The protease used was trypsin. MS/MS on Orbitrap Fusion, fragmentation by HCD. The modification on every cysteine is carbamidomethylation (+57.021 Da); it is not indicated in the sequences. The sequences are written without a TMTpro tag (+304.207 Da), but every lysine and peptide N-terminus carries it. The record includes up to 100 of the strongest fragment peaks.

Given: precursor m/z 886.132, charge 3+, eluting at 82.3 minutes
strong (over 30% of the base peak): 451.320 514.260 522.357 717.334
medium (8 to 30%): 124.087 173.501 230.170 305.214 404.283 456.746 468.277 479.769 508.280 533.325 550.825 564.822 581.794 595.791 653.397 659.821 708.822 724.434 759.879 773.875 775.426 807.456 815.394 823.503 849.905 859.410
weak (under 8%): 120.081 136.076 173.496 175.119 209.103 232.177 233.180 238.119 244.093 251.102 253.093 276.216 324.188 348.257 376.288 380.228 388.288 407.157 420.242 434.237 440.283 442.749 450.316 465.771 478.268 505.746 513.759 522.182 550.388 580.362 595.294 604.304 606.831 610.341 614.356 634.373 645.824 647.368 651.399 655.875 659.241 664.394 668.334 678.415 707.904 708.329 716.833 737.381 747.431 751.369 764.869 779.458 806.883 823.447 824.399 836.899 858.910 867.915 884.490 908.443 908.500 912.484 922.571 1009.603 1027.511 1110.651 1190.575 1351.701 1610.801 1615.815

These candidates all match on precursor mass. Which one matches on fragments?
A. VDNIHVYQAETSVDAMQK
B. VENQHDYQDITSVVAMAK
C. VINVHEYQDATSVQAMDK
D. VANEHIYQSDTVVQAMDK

Answer: B, VENQHDYQDITSVVAMAK. Counting the matched b and y ions gives 3 for A, 23 for B, 3 for C and 2 for D.

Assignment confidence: almost certain, 99%
Ions assigned: imm. Y (136.076); internal EN (244.093); internal HD (253.093); whole tag (305.214); a(1) (376.288); b(1) (404.283); internal DYQ (407.157); y(1) (451.320); b(5)++ (456.746); b(6)-NH3++ (505.746); b(6)++ (514.260); internal DYQD (522.182); y(2) (522.357); b(2) (533.325); b(7)++ (595.791); b(3) (647.368); y(3) (653.397); b(8)++ (659.821); b(9)-H2O++ (708.329); b(9)-NH3++ (708.822); b(9)++ (717.334); y(4) (724.434); a(4) (747.431); b(10)-H2O++ (764.869); b(10)++ (773.875); b(4) (775.426); b(11)-H2O++ (815.394); y(5) (823.503); b(11)++ (824.399); b(12)-H2O++ (858.910); b(12)-NH3++ (859.410); b(12)++ (867.915); a(5) (884.490); b(13)-H2O++ (908.443); b(5) (912.484); y(6) (922.571); y(7) (1009.603); b(6) (1027.511); y(8) (1110.651); b(7) (1190.575)